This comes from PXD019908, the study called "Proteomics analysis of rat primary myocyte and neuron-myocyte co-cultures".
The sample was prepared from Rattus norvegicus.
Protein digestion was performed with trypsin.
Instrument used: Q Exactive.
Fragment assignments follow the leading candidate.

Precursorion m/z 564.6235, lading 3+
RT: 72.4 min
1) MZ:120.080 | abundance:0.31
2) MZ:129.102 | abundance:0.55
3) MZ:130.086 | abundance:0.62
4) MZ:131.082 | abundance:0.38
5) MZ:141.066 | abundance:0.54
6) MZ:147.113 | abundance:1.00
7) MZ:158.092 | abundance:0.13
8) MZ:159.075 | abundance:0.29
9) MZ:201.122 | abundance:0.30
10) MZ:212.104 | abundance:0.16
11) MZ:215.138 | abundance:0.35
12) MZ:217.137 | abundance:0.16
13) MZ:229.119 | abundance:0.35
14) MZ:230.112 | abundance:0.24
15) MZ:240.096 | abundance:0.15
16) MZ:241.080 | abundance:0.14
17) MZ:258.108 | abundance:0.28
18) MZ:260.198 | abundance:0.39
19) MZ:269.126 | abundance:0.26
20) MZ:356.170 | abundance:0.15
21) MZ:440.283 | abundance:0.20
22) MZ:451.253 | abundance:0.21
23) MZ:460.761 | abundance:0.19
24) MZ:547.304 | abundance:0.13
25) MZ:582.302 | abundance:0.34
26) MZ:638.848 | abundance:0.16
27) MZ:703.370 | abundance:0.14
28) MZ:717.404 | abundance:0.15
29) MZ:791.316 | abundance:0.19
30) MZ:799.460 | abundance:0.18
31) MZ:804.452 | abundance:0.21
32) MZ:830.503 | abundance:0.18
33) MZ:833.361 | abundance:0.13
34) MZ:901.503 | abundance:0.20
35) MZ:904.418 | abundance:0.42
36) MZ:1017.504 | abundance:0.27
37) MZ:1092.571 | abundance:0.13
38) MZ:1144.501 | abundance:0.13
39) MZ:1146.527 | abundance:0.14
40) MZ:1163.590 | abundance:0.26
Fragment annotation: 147.113 -> y1 +K; 260.198 -> y2 +I; 460.761 -> y7²⁺; 1092.571 -> y9 +GD; 1163.590 -> y10 +A; 582.302 -> y10²⁺; 638.848 -> y11²⁺ +I; 703.370 -> y12²⁺ +E; 159.075 -> b2 +GT; 129.102 -> y1-H2O; 130.086 -> y1-NH3; 141.066 -> b2-H2O; 269.126 -> b3-H2O; 131.082 -> a2; 212.104 -> internal-TQ-H2O; 230.112 -> internal-TQ; 240.096 -> internal-QE-H2O; 258.108 -> internal-QE; 120.080 -> immonium F
Sequence: GTQEIAGDDRFELIK - almost certain
Modified residues: none; Calculated monoisotopic mass: 1690.8526 Da; Mass error: -2.3 ppm; Bond coverage: 8 of 14; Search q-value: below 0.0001; Measured neutral mass: 1690.849 Da; Order not shown by the fragments: G1-T2, G7-D8, D9-L13